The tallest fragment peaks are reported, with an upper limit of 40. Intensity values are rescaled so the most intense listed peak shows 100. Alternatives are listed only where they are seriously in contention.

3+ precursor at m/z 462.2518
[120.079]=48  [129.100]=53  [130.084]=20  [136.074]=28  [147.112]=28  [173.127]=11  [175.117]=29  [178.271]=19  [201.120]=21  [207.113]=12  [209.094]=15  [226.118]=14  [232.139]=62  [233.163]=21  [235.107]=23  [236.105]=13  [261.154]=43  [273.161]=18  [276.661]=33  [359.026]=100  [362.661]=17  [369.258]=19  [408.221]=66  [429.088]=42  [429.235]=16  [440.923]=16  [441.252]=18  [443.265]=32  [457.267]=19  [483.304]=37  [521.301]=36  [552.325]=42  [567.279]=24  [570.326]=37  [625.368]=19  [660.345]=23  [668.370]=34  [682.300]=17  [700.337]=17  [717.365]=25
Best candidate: RVINSM[+15.9949]FIFNK
Match confidence: near certain
Mods: oxidation on M6; Calculated monoisotopic mass: 1383.7333 Da; Explained intensity: 46%; Bonds covered: 8 of 10; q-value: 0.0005; Order not fixed by the main ion series: R1-I3
Peak labels: {"120.079": "b2-NH3 2+", "129.100": "y1-H2O", "130.084": "y1-NH3", "147.112": "y1", "261.154": "y2", "276.661": "b5-H2O 2+", "369.258": "b3", "408.221": "y3", "483.304": "b4", "521.301": "y4", "552.325": "b5-H2O", "570.326": "b5", "668.370": "y5", "700.337": "b6-NH3", "717.365": "b6"}

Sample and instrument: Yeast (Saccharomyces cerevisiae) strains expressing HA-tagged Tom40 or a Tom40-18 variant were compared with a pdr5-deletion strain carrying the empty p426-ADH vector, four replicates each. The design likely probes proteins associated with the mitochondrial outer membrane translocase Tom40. Conditions of this sample: organism: Saccharomyces cerevisiae. Digested with trypsin. The experiment used HCD for fragmentation.